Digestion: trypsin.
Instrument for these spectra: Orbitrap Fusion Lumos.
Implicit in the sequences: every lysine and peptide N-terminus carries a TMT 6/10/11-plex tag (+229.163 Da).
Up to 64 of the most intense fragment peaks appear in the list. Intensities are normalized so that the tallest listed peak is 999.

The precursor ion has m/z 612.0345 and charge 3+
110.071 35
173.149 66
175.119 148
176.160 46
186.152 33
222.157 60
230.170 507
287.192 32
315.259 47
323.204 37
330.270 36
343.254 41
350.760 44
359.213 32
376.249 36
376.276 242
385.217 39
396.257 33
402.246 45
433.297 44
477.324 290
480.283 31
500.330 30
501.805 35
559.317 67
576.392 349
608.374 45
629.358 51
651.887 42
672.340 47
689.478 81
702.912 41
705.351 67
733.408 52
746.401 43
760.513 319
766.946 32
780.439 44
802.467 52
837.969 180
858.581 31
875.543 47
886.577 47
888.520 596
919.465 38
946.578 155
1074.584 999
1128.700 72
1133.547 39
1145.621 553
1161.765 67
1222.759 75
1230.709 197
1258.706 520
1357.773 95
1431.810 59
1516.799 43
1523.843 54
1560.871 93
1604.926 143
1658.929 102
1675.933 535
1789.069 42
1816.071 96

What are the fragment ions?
{"y1": 376.28, "y2": 477.32, "y3": 576.39, "y4": 689.48, "y5": 760.51, "y6": 875.54, "y7": 946.58, "b1": 287.19, "b4": 888.52, "b5^2+": 480.28, "b6": 1074.58, "b7": 1145.62, "b8": 1258.71, "b9": 1357.77, "a8": 1230.71, "whole tag": 230.17}

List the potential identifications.
1. GKEDADALVTK (firm, 99%)

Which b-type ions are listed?
b1, b4, b5, b6, b7, b8 and b9.